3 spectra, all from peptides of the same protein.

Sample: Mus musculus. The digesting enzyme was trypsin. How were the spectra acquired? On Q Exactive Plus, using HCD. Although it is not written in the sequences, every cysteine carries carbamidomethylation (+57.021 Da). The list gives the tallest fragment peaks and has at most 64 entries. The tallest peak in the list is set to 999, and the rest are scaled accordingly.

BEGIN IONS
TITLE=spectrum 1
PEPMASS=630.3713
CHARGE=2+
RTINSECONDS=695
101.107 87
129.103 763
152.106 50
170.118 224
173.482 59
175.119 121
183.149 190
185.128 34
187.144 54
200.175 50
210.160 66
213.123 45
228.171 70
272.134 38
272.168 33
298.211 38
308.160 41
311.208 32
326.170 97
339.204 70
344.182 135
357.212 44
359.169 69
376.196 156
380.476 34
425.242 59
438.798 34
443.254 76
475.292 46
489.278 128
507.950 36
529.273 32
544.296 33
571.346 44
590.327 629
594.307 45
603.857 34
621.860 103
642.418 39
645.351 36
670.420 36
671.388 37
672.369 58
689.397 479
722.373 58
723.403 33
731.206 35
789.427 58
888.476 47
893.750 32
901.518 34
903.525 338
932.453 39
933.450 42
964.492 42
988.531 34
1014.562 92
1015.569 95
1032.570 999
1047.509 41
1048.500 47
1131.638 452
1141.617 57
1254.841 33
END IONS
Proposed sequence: KVEK(+86.04)VTISNR (prob. 90%)
Peak annotations: 175.119 y1; 376.196 y3; 489.278 y4; 590.327 y5; 689.397 y6; 903.525 y7; 1032.570 y8; 1131.638 y9; 228.171 b2; 357.212 b3; 571.346 b4; 670.420 b5; 272.134 y2-NH3; 359.169 y3-NH3; 671.388 y6-H2O; 672.369 y6-NH3; 1014.562 y8-H2O; 210.160 b2-H2O; 339.204 b3-H2O; 101.107 a1; 200.175 a2; 642.418 a5; 621.860 prec-NH3++; 326.170 internal-EK(+86.04)-H2O; 344.182 internal-EK(+86.04); 544.296 internal-EK(+86.04)VT; 1015.569 y8-H2O M+1

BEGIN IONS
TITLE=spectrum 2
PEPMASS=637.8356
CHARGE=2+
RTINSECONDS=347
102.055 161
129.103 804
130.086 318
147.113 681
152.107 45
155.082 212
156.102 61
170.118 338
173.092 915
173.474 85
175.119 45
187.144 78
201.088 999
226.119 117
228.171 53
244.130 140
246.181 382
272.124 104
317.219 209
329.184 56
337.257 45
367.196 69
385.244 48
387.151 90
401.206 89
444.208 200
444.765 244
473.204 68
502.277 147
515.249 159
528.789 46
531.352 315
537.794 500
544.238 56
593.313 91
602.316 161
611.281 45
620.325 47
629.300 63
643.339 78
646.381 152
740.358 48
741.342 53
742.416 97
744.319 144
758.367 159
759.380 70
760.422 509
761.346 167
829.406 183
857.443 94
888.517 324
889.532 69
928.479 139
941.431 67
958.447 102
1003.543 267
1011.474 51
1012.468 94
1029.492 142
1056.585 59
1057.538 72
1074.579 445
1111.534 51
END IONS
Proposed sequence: AEADKNDK(+86.04)AVK (prob. 90%)
Peak annotations: 147.113 y1; 246.181 y2; 317.219 y3; 531.352 y4; 646.381 y5; 760.422 y6; 888.517 y7; 444.765 y7++; 1003.543 y8; 502.277 y8++; 1074.579 y9; 537.794 y9++; 602.316 y10++; 201.088 b2; 272.124 b3; 387.151 b4; 515.249 b5; 744.319 b7; 958.447 b8; 1029.492 b9; 129.103 y1-H2O; 130.086 y1-NH3; 228.171 y2-H2O; 742.416 y6-H2O; 528.789 y9-H2O++; 593.313 y10-H2O++; 611.281 b6-H2O; 941.431 b8-NH3; 1011.474 b9-H2O; 1012.468 b9-NH3; 1111.534 b10-NH3; 173.092 a2; 244.130 a3; 385.244 internal-K(+86.04)AV; 401.206 internal-DK(+86.04)A; 444.208 internal-NDK(+86.04); 102.055 imm. E

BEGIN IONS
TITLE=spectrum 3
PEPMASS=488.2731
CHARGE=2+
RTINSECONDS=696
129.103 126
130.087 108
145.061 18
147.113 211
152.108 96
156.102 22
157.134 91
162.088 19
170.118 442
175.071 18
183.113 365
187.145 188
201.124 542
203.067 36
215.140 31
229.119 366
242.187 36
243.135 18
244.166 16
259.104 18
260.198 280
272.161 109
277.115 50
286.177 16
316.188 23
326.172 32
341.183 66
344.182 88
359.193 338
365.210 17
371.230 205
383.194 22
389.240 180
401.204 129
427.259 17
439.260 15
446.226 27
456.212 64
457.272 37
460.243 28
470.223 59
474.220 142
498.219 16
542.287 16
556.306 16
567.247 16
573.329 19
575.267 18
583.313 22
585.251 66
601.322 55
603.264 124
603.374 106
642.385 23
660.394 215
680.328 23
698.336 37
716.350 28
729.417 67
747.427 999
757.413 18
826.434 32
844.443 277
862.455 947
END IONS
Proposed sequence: LDSGK(+86.04)ELK (prob. 90%)
Peak annotations: 147.113 y1; 260.198 y2; 389.240 y3; 603.374 y4; 660.394 y5; 747.427 y6; 862.455 y7; 229.119 b2; 716.350 b6; 129.103 y1-H2O; 130.087 y1-NH3; 242.187 y2-H2O; 371.230 y3-H2O; 642.385 y5-H2O; 729.417 y6-H2O; 365.210 y6-H2O++; 844.443 y7-H2O; 698.336 b6-H2O; 201.124 a2; 145.061 internal-SG; 175.071 internal-DS-CO; 203.067 internal-DS; 215.140 internal-EL-CO; 243.135 internal-EL; 244.166 internal-GK(+86.04)-CO; 272.161 internal-GK(+86.04); 316.188 internal-K(+86.04)E-CO; 326.172 internal-K(+86.04)E-H2O; 341.183 internal-SGK(+86.04)-H2O; 344.182 internal-K(+86.04)E; 359.193 internal-SGK(+86.04); 383.194 internal-GK(+86.04)E-H2O; 401.204 internal-GK(+86.04)E; 474.220 internal-DSGK(+86.04)

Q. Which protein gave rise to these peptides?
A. Heat shock protein HSP 90-beta (Hsp90ab1, P11499).

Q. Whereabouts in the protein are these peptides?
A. LDSGKELK (65-72), KVEKVTISNR (574-583), AEADKNDKAVK (642-652).

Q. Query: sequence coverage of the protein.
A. 29 of its 724 residues (4%).